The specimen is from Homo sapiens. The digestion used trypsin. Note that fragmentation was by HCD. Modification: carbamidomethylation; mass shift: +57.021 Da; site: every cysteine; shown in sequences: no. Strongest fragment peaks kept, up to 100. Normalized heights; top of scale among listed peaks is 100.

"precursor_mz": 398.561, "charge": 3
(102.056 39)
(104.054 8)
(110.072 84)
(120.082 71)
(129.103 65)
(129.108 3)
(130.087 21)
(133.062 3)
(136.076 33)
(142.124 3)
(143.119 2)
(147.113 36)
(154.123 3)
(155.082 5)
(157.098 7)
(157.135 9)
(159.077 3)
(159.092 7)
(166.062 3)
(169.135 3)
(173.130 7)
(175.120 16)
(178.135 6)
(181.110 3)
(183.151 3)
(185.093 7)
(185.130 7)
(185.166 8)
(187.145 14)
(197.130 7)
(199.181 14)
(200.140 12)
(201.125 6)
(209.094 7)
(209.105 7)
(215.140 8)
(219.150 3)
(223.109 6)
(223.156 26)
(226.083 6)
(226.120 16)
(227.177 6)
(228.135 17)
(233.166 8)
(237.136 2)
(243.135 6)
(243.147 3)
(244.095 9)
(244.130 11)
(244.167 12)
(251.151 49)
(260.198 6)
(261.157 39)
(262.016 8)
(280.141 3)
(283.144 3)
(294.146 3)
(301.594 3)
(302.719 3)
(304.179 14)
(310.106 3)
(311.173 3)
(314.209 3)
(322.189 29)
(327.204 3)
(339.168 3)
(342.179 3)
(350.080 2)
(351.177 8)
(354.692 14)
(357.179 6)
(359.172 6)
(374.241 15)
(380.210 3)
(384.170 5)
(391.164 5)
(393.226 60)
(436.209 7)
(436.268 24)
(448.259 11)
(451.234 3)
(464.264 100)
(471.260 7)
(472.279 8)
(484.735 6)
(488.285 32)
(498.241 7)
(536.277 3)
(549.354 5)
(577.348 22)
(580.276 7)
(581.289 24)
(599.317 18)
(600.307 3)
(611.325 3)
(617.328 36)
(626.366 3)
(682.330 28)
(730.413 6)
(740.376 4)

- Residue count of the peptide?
  The peptide has 11 residues.

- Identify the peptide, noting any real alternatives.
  {"HLAAALENLNK": 0.99}

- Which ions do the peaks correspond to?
  464.264: b5, 110.072: imm H, 129.103: y1-H2O, 393.226: b4, 251.151: b2, 261.157: y2, 102.056: imm E, 617.328: y5, 147.113: y1, 488.285: y4, 322.189: b3, 223.156: a2, 436.268: a5, 577.348: b6, 130.087: y1-NH3, 599.317: y5-H2O, 228.135: int(NL), 374.241: y3, 304.179: b3-H2O, 200.140: int(NL-CO), 244.130: y2-NH3, 244.095: int(EN), 157.135: int(LA-CO), 215.140: int(LE-CO), 471.260: y4-NH3, 185.130: int(LA), 226.083: int(EN-H2O), 243.135: int(LE), 730.413: y6, 357.179: int(LEN), 549.354: a6, 339.168: int(LEN-H2O), 342.179: int(NLN), 327.204: int(LAAA), 600.307: y5-NH3, 243.147: y2-H2O

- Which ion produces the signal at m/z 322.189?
  The peak at m/z 322.189 is assigned to b3, which represents the first 3 residues (HLA), charge 1+.

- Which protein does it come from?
  WASH complex subunit 5 (WASHC5, Q12768), residues 975 to 985.

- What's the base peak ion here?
  At m/z 464.264 the ion is b5, which denotes the first 5 residues (HLAAA), charge 1+.